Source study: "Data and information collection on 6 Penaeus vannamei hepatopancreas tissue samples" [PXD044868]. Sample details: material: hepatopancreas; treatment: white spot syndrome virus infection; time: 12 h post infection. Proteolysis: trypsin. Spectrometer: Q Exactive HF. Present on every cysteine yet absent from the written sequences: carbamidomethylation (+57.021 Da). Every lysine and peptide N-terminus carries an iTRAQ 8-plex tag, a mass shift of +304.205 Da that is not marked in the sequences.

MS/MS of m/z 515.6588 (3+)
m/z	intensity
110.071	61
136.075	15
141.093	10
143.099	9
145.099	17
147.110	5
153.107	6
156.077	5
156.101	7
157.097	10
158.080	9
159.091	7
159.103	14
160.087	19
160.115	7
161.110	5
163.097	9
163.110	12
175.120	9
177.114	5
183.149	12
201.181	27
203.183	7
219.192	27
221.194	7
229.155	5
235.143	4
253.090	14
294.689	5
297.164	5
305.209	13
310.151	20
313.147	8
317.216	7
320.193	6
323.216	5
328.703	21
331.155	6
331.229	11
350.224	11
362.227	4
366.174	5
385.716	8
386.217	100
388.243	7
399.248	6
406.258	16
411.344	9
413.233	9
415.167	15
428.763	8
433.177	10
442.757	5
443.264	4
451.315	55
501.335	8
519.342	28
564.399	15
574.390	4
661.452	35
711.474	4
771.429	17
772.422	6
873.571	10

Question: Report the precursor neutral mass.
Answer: Take the m/z, subtract 1.00728, multiply what remains by 3, and you get 1543.955 Da.

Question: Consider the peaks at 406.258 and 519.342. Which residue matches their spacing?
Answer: Taking the difference yields 113.084, in agreement with leucine or isoleucine (L/I), residue mass 113.084.

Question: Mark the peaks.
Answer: 386.217 b4++; 110.071 immonium H; 451.315 y1; 661.452 y3; 519.342 b2; 328.703 b3++; 771.429 b4; 406.258 b1; 564.399 y2; 253.090 internal-HD; 305.209 whole tag; 331.229 y3++; 501.335 b2-H2O; 442.757 b5++; 366.174 internal-IHD

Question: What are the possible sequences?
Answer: {"TIHDIPLK": 0.99}

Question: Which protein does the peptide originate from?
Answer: Dymeclin (C7M84_020623, A0A3R7LQB3), residues 121 to 128.

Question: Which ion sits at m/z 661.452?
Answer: The signal at m/z 661.452 corresponds to y3, namely the last 3 residues (PLK), charge 1+.